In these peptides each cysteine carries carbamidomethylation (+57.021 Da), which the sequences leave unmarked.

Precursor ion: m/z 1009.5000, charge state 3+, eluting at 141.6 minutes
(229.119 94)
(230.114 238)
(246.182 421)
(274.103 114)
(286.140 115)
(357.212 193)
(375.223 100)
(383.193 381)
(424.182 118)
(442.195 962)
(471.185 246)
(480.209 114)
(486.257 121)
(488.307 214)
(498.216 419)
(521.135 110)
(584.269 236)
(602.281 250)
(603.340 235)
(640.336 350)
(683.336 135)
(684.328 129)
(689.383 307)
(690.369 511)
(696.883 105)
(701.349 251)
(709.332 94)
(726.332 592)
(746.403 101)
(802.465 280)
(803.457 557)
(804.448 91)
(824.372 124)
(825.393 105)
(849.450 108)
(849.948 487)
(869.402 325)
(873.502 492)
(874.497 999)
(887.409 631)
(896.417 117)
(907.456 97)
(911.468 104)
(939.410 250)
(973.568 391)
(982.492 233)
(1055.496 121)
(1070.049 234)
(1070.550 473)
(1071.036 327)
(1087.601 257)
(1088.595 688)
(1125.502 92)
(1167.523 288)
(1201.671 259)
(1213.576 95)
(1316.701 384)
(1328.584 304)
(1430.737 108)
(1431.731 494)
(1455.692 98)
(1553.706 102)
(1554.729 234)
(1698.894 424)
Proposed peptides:
1. LSQSGEVGEPAGTDPGLDDLDVALSN[Deamidated]LEVK: 99%
PTMs: deamidation on N26; Formula: C128H208N32O52; Monoisotopic mass: 3025.4615 Da; Intensity explained: 64%; Protein match: Fermitin family homolog 3 (FERMT3, Q86UX7); Measured neutral mass: 3025.478 Da; Residues the ladder does not order: L1-E6, G8-E9, P10-A11, G12-T13, P15-L17, V29-K30
Marked peaks: y8 at 874.50, int. PAGTD at 442.20, y10 at 1088.60, b9 at 887.41, y7 at 803.46, y6 at 690.37, y13 at 1431.73, y16^2 at 849.95, y21^2 at 1070.55, y16 at 1698.89, y2 at 246.18, y9 at 973.57, y12 at 1316.70, int. VGEP at 383.19, b9-H2O at 869.40, b14 at 1328.58, y11 at 1201.67, b7 at 701.35, b6 at 602.28, int. AGT at 230.11, b6-H2O at 584.27, y5 at 603.34, y4 at 488.31, y3-H2O at 357.21, b7-H2O at 683.34, b7-NH3 at 684.33, b11 at 1055.50, int. GEV at 286.14, int. SGE at 274.10, y3 at 375.22, y17^2 at 907.46, b13 at 1213.58, int. EV at 229.12

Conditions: Sample species: Homo sapiens. Sample conditions: material: cord blood-derived erythroid cells; fraction: SCX fraction 1; method: Q Exactive, label-free. Proteins were subjected to digestion with trypsin. How were the ions fragmented? By HCD.